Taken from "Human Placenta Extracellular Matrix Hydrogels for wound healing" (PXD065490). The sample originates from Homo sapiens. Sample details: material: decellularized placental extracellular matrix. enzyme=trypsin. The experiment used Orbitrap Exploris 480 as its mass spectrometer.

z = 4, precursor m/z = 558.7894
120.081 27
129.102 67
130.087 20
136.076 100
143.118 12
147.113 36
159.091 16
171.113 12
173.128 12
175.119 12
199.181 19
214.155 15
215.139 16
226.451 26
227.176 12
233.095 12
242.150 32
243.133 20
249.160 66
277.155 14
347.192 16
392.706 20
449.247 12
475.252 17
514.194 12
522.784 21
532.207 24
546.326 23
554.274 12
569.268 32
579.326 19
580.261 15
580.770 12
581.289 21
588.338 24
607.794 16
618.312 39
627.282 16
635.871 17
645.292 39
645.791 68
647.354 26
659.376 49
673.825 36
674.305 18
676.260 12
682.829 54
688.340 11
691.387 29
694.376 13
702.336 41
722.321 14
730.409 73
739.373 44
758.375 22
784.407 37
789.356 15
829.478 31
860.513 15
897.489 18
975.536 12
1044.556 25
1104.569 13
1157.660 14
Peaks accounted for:
ion	m/z
y1-H2O	129.102
y1-NH3	130.087
Y immonium	136.076
y1	147.113
internal VAA	242.150
y3	347.192
y4	475.252
b5	569.268
y5	588.338
b11^2	645.791
y6	659.376
b12^2	702.336
internal PKYSDM	722.321
y7	730.409
y8	829.478
Sequence: KSTDHPKYSDMIVAAIQAEK (very strong, 99%)
Modifications: none
Calculated monoisotopic mass: 2231.1256 Da
Explained intensity: 38%
Bonds covered: 9 of 19
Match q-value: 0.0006
Species: Homo sapiens
Neutral mass: 2231.128 Da
Order not shown by the fragments: K1-H5, P6-M11, A18-E19